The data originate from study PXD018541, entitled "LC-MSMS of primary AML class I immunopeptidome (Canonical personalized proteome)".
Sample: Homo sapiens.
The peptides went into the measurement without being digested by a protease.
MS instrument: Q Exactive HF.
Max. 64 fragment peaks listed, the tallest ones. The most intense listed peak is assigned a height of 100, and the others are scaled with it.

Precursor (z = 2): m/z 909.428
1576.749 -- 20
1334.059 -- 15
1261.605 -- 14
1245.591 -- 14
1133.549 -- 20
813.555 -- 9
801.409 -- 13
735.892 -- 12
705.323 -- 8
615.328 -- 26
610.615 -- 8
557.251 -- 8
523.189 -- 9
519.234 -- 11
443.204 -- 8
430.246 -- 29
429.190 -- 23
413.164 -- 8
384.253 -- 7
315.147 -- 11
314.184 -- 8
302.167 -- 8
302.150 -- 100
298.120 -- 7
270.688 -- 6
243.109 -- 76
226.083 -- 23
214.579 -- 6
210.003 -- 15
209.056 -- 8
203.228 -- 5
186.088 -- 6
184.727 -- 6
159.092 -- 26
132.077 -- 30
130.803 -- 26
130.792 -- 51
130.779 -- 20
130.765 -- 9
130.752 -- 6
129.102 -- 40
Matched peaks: y2 +PW at 302.150 | y3 +K at 430.246 | y5 +GQ at 615.328 | y6 +W at 801.409 | y9 +GQF at 1133.549 | y10 +Q at 1261.605 | b2 +NQ at 243.109 | b3 +W at 429.190 | b4 +Q at 557.251 | b2-NH3 at 226.083 | int(QG) at 186.088 | int(GQK) at 314.184 | int(QW) at 315.147 | int(QWQ) at 443.204 | int(GQFW) at 519.234 | immonium W at 159.092
Putative peptide: NQWQQGQFWGQKPW
Confidence: 99%
Modifications: none
Elemental formula: C86H112N24O21
Backbone bonds with an ion: 8 of 13
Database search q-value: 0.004
Protein: Heterogeneous nuclear ribonucleoprotein U (HNRNPU, Q00839)
Residues whose order the peaks leave open: N1-Q2, G6-F8, G10-Q11, P13-W14